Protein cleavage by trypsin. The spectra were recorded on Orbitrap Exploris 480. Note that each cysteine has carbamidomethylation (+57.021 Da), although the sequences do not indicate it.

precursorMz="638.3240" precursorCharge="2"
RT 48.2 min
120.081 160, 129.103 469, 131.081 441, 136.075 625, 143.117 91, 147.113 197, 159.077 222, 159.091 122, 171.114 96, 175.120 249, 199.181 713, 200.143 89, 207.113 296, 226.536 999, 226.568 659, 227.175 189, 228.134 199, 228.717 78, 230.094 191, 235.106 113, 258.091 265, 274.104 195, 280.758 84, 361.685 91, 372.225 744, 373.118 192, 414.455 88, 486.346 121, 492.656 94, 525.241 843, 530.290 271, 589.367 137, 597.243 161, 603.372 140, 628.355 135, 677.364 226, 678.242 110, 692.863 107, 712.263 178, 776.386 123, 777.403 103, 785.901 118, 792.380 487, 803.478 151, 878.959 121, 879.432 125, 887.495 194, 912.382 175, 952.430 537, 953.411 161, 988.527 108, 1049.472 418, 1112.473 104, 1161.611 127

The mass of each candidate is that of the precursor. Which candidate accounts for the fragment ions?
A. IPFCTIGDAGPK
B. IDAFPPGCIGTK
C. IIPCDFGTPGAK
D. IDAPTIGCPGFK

IIPCDFGTPGAK, listed as C.

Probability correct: 99%
Assignments: 120.081 imm(F), 129.103 y1-18, 147.113 y1, 199.181 a2, 227.175 b2, 372.225 y4, 373.118 internal-PCD, 525.241 y10^2+, 530.290 y6, 677.364 y7, 792.380 y8, 952.430 y9, 1049.472 y10